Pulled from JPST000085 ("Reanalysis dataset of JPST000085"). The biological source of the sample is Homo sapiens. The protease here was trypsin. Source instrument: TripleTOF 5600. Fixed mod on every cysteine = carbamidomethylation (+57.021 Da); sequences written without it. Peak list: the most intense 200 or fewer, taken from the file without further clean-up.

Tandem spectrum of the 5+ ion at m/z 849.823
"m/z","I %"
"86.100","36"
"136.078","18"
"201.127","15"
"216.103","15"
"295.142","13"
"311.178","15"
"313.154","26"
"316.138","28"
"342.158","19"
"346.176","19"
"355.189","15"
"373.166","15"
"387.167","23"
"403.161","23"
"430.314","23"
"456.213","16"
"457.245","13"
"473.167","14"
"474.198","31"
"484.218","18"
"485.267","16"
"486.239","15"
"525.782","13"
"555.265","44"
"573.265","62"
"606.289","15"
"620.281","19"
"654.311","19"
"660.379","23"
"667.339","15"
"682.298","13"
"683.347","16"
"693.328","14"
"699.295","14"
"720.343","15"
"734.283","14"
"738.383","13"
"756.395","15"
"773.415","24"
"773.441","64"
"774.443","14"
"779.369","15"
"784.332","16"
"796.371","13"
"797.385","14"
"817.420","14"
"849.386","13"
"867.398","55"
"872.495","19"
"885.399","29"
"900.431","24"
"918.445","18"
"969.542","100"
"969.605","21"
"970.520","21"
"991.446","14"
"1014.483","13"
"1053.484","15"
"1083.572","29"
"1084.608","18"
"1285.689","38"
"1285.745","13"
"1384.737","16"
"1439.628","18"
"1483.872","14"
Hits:
1) VTDADAPNTPAWEAVYTILNDDGGQFVVTTNPVNNDGILK [high, 90%]
Modified residues: none; Chemical formula: C187H286N48O65; Monoisotopic mass: 4244.0550 Da; Matched intensity: 33%; Bonds covered: 11 of 39; Protein match: Cadherin-1 (CDH1, P12830); Species: Homo sapiens; Observed mass: 4244.079 Da; Order taken from the database: V1-T2, D3-N8, P10-A11, W12-A14, V15-V27, N34-K40
Peaks accounted for:
y9 969.542
b9-H2O 867.398
y12 1285.689
y10 1083.572
b9 885.399
y7 773.415
int. AWE 387.167
y8 872.495
int. PAWE 484.218
imm Y 136.078
b14 1439.628
y13 1384.737
y9++ 485.267
b8 784.332
y7-NH3 756.395
b2 201.127
b11 1053.484